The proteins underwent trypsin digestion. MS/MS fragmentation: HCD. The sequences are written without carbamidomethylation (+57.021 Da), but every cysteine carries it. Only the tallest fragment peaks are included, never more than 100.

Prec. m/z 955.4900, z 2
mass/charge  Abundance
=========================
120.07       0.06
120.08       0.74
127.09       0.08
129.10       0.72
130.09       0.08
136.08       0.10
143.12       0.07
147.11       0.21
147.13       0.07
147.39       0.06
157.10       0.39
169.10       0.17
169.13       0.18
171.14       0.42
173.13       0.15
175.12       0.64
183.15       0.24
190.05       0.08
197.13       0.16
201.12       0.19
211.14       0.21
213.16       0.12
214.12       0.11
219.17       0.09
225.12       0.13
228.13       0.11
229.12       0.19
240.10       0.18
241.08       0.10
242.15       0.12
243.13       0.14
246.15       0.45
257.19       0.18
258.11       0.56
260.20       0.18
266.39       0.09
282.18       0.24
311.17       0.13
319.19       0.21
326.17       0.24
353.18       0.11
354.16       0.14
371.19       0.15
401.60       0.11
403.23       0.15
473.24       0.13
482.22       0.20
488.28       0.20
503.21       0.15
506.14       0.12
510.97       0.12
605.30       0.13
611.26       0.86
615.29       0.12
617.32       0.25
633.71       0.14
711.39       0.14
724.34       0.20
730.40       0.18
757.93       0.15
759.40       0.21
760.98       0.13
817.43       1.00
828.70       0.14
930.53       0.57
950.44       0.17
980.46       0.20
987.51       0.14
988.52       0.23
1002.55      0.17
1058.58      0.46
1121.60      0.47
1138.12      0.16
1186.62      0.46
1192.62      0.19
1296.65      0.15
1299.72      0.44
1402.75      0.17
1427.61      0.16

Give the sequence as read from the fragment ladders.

The precursor, m/z 955.4900 with charge state 2+, has neutral mass 1908.965 Da.

The y ions, taken from the C-terminus, build up from water plus a proton (19.018):
y1 175.12: +156.10 = R
y2 246.15: +71.03 = A
y4 488.28: +242.13 = a gap consistent with E + L/I, or K + N
y5 617.32: +129.04 = E
y6 730.40: +113.08 = L/I
y7 817.43: +87.03 = S
y8 930.53: +113.10 = L/I
y9 1058.58: +128.05 = Q
y10 1186.62: +128.04 = Q
y11 1299.72: +113.10 = L/I
Gap between the last y ion and the whole peptide (MH+): 610.25 = a stretch of undetermined residues

b series from the N-terminal end, starting value H+ (1.007):
b 225.12: +224.11 = a stretch of undetermined residues
b 354.16: +129.04 = E
b 482.22: +128.06 = Q
b 611.26: +129.04 = E
b 724.34: +113.08 = L/I
b 980.46: +256.12 = a gap consistent with Q + Q

Sequence with mass gaps: {224.11}EQELQQLSLE{242.13}AR. L is written for L/I.

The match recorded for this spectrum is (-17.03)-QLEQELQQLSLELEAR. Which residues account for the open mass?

(-17.03)-QL weighs 224.116, for the gap of 224.11.
LE weighs 242.127, for the gap of 242.13.
Total: 1908.979 Da calculated, 1908.965 Da from the precursor.

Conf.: near certain, 99%
Fragment annotation: 817.43 (y(7)+), 611.26 (b(5)+), 175.12 (y(1)+), 930.53 (y(8)+), 1186.62 (y(10)+), 1058.58 (y(9)+), 246.15 (y(2)+), 1299.72 (y(11)+), 617.32 (y(5)+), 326.17 (a(3)+), 482.22 (b(4)+), 980.46 (b(8)+), 724.34 (b(6)+), 488.28 (y(4)+), 730.40 (y(6)+), 197.13 (a(2)+), 371.19 (LEQ internal), 354.16 (b(3)+), 225.12 (b(2)+), 353.18 (LEQ-H2O internal)